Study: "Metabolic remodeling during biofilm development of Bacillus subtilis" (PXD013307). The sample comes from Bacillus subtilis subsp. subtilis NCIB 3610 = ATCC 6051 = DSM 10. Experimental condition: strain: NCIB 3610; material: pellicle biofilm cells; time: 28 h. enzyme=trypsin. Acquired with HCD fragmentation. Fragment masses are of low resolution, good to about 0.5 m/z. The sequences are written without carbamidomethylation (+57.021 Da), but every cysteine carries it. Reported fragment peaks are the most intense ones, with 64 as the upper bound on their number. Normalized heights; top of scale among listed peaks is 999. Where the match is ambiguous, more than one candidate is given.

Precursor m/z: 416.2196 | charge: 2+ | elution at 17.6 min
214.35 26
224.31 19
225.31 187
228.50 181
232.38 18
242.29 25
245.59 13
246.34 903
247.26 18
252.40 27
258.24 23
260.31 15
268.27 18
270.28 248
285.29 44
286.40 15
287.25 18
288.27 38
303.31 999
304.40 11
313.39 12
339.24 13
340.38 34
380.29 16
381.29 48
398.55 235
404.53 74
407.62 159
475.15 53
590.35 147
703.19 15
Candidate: QLDATAGR
Assignment confidence: high, 99%
Modified residues: none; Formula: C33H58N12O13; Theoretical neutral mass: 830.4246 Da; Precursor error: +0.0 ppm; Explained intensity: 46%; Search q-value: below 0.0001; Protein match: Nitrite reductase [NAD(P)H] (nasD, P42435); Position in protein: 184-191; Organism: Bacillus subtilis; Stretches of unproven order: Q1-L2, D3-A4, A6-R8
Interpreted peaks:
303.31  y3
404.53  y4
590.35  y6
242.29  b2
285.29  y3-H2O
225.31  b2-NH3
340.38  b3-NH3
407.62  precursor-H2O^2